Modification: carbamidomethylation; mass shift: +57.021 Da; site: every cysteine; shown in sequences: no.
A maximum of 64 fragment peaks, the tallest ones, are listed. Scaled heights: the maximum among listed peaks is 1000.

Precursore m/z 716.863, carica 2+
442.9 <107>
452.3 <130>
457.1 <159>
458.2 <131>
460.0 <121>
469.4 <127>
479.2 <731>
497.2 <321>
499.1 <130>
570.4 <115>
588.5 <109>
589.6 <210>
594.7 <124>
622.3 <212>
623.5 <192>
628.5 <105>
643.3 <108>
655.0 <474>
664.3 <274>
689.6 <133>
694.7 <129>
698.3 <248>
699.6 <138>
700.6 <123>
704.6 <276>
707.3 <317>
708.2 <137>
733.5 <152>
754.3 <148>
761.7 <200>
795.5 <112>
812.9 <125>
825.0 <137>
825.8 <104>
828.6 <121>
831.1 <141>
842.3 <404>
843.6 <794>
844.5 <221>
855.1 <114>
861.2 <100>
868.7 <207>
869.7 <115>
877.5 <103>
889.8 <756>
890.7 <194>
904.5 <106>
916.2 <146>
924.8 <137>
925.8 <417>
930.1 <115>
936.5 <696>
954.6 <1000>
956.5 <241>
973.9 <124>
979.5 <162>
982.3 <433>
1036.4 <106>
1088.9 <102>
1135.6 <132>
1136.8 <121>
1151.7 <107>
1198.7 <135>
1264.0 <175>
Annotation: y4 = 479.2 | y8 = 936.5 | b5 = 497.2 | b7 +PC = 754.3 | b9 +SL = 954.6 | b11 +PF = 1198.7 | a5 = 469.4
Candidates:
1. LGVNLPCSLPFES - 45%

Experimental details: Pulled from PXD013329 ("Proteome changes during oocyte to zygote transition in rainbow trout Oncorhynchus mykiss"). The sample is from Oncorhynchus mykiss. Recorded for this sample: material: egg; extract: 1% SDS lysate, in-gel trypsin digest. The enzyme used for digestion was trypsin. Measured on LTQ Orbitrap Elite (CID). Fragment masses are of low resolution, good to about 0.5 m/z.